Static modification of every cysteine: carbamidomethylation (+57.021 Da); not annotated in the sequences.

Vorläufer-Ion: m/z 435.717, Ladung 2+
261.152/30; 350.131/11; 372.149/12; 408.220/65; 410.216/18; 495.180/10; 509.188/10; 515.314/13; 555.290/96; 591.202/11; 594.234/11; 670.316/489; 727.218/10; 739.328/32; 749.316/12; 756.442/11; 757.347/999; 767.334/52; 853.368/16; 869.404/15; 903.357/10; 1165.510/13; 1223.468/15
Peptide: LSDFFGGK, probability 0.99
Mods: none | Matched intensity: 86% | Backbone bonds with an ion: 5 of 7 | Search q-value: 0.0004 | From protein: non-chaperonin molecular chaperone ATPase (PDIGIT_LOCUS2044, A0A9W4U319) | Protein positions: 354-361 | Neutral mass: 869.419 Da | Specificity: one end was not made by the enzyme | Stretches of unproven order: G6-K8
Identified fragments:
261.152/30 = y3; 350.131/11 = internal SDF; 372.149/12 = none; 408.220/65 = y4; 410.216/18 = none; 495.180/10 = none; 509.188/10 = none; 515.314/13 = none; 555.290/96 = y5; 591.202/11 = none; 594.234/11 = none; 670.316/489 = y6; 727.218/10 = none; 739.328/32 = none; 749.316/12 = none; 756.442/11 = none; 757.347/999 = y7; 767.334/52 = none; 853.368/16 = none; 869.404/15 = none; 903.357/10 = none; 1165.510/13 = none; 1223.468/15 = none

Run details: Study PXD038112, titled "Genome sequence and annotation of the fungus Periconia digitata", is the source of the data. The material is from Periconia digitata. Recorded for this sample: strain: Y3 (CNCM I-4278); material: mycelium. The peptides come from proteins digested with trypsin. Mass spectrometer used: timsTOF Pro.